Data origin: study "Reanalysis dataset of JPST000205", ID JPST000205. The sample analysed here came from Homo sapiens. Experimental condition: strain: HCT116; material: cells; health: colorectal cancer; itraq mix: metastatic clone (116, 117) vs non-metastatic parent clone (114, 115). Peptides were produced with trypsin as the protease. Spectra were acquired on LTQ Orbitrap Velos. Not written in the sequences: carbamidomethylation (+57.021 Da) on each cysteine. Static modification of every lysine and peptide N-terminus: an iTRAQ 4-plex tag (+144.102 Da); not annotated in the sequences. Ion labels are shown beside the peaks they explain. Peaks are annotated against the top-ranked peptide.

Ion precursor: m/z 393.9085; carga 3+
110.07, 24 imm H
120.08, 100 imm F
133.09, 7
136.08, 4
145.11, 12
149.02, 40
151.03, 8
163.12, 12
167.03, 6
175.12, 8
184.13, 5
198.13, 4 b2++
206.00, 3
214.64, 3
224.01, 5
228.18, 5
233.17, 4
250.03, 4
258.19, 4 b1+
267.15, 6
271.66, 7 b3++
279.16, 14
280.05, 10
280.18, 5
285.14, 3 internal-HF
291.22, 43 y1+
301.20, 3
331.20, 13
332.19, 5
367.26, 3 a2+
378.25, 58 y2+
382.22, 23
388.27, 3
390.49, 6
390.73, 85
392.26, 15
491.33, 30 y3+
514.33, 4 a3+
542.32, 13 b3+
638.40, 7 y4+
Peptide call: IHFFLSK (0.99)
Chemical formula: C53[13C]6H90N12[15N]2O11
Calculated mass: 1178.7055 Da
Precursor mass error: -1.6 ppm
Cleavages seen: 6 of 6
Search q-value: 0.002
Source protein: Protein DEK (DEK, P35659)